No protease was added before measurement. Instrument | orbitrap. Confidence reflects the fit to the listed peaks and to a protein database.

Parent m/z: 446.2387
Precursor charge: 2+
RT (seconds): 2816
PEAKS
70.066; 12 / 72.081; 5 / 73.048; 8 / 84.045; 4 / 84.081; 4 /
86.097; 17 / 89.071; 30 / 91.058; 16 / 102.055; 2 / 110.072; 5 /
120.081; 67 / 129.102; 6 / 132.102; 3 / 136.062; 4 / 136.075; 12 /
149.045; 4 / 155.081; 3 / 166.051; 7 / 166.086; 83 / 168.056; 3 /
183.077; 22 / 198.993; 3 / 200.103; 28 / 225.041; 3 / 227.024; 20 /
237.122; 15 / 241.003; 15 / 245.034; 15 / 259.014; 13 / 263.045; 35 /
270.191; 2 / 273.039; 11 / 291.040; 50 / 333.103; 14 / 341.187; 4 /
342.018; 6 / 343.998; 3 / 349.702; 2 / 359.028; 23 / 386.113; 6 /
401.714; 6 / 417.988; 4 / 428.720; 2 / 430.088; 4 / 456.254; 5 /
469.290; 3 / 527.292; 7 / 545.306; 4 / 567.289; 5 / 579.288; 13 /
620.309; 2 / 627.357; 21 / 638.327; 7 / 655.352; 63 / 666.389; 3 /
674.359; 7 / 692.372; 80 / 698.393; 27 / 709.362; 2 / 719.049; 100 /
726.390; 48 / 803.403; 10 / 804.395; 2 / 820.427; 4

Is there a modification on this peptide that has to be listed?
Negative.

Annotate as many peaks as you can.
| m/z | ion |
|---|---|
| 166.09 | y1 +F |
| 237.12 | y2 +A |
| 579.29 | y5 +RGE |
| 692.37 | y6 +I |
| 820.43 | y7 +Q |
| 200.10 | b2 +AQ |
| 469.29 | b4 +IR |
| 655.35 | b6 +GE |
| 726.39 | b7 +A |
| 674.36 | y6-H2O |
| 803.40 | y7-NH3 |
| 401.71 | y7-H2O²⁺ |
| 183.08 | b2-NH3 |
| 638.33 | b6-NH3 |
| 709.36 | b7-NH3 |
| 627.36 | a6 |
| 698.39 | a7 |
| 270.19 | IR internal |
| 456.25 | IRGE internal |
| 84.05 | E-H2O immonium |
| 86.10 | L/I immonium |
| 102.06 | E immonium |
| 120.08 | F immonium |

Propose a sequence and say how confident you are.
AQIRGEAF (0.99)